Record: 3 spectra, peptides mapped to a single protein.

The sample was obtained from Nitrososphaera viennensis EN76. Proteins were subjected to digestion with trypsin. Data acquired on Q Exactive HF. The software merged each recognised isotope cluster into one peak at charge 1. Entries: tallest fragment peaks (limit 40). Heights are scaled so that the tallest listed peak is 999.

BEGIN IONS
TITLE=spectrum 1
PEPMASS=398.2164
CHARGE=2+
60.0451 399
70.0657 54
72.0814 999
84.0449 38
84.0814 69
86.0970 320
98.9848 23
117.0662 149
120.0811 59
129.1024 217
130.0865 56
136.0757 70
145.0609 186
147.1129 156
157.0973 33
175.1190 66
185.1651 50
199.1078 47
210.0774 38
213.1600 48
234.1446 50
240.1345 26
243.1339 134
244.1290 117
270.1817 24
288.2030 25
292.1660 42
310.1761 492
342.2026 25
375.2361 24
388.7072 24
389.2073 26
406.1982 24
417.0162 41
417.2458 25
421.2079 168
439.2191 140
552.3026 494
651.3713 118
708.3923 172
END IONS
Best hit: SGVLEYK
Reliability: 0.99
Fragment assignments: y1 at 147.1129, y2 at 310.1761, y3 at 439.2191, y4 at 552.3026, y5 at 651.3713, y6 at 708.3923, b2 at 145.0609, b3 at 244.1290, y1-H2O at 129.1024, y1-NH3 at 130.0865, y2-H2O at 292.1660, y3-H2O at 421.2079, a1 at 60.0451, a2 at 117.0662, prec-H2O^2 at 389.2073, internal-GV at 157.0973, internal-VL-CO at 185.1651, internal-VL at 213.1600, internal-LE at 243.1339, internal-GVL at 270.1817, internal-VLE at 342.2026, internal-LEY at 406.1982, imm(V) at 72.0814, imm(E-H2O) at 84.0449, imm(K-NH3) at 84.0814, imm(L/I) at 86.0970, imm(Y) at 136.0757

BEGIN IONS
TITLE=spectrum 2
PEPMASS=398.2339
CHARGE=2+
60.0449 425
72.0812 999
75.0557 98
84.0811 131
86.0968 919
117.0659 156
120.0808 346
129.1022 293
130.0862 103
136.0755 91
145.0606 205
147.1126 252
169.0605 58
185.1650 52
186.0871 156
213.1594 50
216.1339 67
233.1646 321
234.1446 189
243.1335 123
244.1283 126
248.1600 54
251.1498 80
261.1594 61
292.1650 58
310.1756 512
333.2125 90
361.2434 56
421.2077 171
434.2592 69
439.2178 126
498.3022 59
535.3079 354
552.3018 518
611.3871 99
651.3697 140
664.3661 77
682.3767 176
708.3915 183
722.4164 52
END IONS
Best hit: LFTTVSK
Reliability: 0.99
Fragment assignments: y1 at 147.1126, y2 at 234.1446, y3 at 333.2125, y4 at 434.2592, y5 at 535.3079, y6 at 682.3767, b2 at 261.1594, y1-H2O at 129.1022, y1-NH3 at 130.0862, y2-H2O at 216.1339, y6-H2O at 664.3661, a2 at 233.1646, imm(S) at 60.0449, imm(V) at 72.0812, imm(K-NH3) at 84.0811, imm(L/I) at 86.0968, imm(F) at 120.0808

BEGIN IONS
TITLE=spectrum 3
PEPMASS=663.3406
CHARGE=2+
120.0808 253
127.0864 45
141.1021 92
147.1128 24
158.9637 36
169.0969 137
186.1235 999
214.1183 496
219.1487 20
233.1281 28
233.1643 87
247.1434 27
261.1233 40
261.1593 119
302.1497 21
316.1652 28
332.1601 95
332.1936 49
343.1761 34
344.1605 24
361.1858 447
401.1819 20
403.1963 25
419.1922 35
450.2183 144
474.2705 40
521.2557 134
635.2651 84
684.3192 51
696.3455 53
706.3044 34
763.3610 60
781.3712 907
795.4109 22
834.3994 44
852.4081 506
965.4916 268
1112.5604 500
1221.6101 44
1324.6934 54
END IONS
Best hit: NVFLAPYASTDK
Reliability: 0.99
Fragment assignments: y1 at 147.1128, y4 at 450.2183, y5 at 521.2557, y6 at 684.3192, y7 at 781.3712, y8 at 852.4081, y9 at 965.4916, y10 at 1112.5604, b2 at 214.1183, b3 at 361.1858, b4 at 474.2705, y7-H2O at 763.3610, y8-H2O at 834.3994, b3-H2O at 343.1761, b3-NH3 at 344.1605, a2 at 186.1235, internal-AP-CO at 141.1021, internal-AP at 169.0969, internal-VF-CO at 219.1487, internal-PY-CO at 233.1281, internal-FL-CO at 233.1643, internal-VF at 247.1434, internal-PY at 261.1233, internal-FL at 261.1593, internal-APY at 332.1601, internal-FLA at 332.1936, internal-APYA at 403.1963, internal-PYAS at 419.1922, internal-PYASTD at 635.2651, imm(F) at 120.0808

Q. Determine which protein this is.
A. histidine kinase (NVIE_001040, A0A060HFY7).

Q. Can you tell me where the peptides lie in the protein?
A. NVFLAPYASTDK (195-206), SGVLEYK (260-266), LFTTVSK (339-345).

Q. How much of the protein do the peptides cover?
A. The sequence coverage is 26 of 590 residues, equal to 4%.